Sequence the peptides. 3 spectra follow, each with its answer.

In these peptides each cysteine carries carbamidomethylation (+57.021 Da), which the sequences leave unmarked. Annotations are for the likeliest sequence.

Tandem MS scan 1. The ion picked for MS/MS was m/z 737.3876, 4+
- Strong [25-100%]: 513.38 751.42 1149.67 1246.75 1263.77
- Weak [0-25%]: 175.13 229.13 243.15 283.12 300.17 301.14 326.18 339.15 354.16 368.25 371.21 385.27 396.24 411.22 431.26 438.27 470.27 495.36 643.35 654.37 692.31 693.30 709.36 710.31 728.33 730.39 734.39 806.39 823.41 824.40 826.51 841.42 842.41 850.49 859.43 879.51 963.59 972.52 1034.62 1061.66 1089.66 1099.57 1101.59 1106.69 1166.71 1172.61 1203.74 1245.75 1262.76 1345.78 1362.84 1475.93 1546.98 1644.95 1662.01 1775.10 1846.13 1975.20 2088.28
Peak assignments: 175.13: y1; 283.12: b3-H2O; 354.16: b4-H2O; 368.25: y3-NH3; 385.27: y3; 470.27: b5-NH3; 495.36: y4-H2O; 513.38: y4; 643.35: b13^2; 692.31: b14-H2O^2 or b14-NH3^2; 728.33: b8-H2O; 734.39: y20^3; 826.51: y7; 841.42: b9-H2O; 859.43: b9; 972.52: b10; 1101.59: b11; 1149.67: y10-NH3; 1166.71: y10; 1172.61: b12; 1245.75: y11-H2O; 1246.75: y11-NH3; 1263.77: y11; 1345.78: y12-NH3; 1362.84: y12; 1475.93: y13; 1546.98: y14; 1644.95: y15-NH3; 1662.01: y15; 1775.10: y16; 1846.13: y17; 1975.20: y18; 2088.28: y19
Proposed sequence: EGNAN[+0.9840]GTTLLEALDAIVPPSRPTDKPLR 95%

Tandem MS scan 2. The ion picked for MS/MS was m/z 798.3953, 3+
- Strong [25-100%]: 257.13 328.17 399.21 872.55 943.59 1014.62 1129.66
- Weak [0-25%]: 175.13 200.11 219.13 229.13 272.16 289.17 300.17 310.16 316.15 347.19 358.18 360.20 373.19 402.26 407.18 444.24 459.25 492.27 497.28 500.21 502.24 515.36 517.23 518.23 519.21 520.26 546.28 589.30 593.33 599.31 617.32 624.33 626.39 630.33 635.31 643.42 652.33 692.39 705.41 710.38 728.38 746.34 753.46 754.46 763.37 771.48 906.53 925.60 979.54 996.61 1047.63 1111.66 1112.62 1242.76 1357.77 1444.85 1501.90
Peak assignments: 175.13: y1; 229.13: a2; 257.13: b2; 272.16: y2-NH3; 289.17: y2; 300.17: a3; 310.16: b3-H2O; 328.17: b3; 399.21: b4; 402.26: y3; 497.28: y4-H2O; 515.36: y4; 546.28: b5; 589.30: a6; 599.31: b6-H2O; 617.32: b6; 626.39: y5-NH3; 643.42: y5; 728.38: b7-NH3; 753.46: y6-H2O; 771.48: y6; 872.55: y7; 925.60: y8-H2O; 943.59: y8; 996.61: b19^2 or y9-H2O; 1014.62: y9; 1111.66: y10-H2O; 1112.62: y10-NH3; 1129.66: y10; 1242.76: y11; 1357.77: y12; 1444.85: y13; 1501.90: y14
Proposed sequence: [+27.9949]-EVAAFAQFGSDLDAATQQLLNR 90%

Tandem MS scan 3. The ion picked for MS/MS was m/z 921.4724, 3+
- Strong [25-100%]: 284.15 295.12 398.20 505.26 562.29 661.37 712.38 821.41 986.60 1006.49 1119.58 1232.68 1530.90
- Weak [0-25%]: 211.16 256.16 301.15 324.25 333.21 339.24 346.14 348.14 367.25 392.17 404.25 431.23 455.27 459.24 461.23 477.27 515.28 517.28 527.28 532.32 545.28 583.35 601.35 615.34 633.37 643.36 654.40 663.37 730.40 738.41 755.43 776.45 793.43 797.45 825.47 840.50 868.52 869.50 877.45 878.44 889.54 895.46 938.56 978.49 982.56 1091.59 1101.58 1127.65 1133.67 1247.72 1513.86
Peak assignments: 295.12: b2; 333.21: y2; 392.17: b3; 404.25: y3; 477.27: a4; 505.26: b4; 515.28: y4-NH3; 532.32: y4; 562.29: b5; 633.37: a6; 643.36: b6-H2O; 661.37: b6; 663.37: y5; 776.45: y6; 793.43: a7; 821.41: b7; 878.44: b8; 889.54: y7; 978.49: a9; 986.60: y8; 1006.49: b9; 1091.59: a10; 1119.58: b10; 1133.67: y9; 1232.68: b11; 1247.72: y10; 1513.86: y12-NH3; 1530.90: y12
Proposed sequence: [+27.9949]-HEPIGVCGQIIPWNFPLLMQAWK 90%

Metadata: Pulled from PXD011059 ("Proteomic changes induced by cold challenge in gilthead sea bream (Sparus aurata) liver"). Source organism: Sparus aurata. Protein digestion was performed with trypsin. These spectra were measured on Q-Tof Ultima. Fragment masses are of low resolution, good to about 0.5 m/z.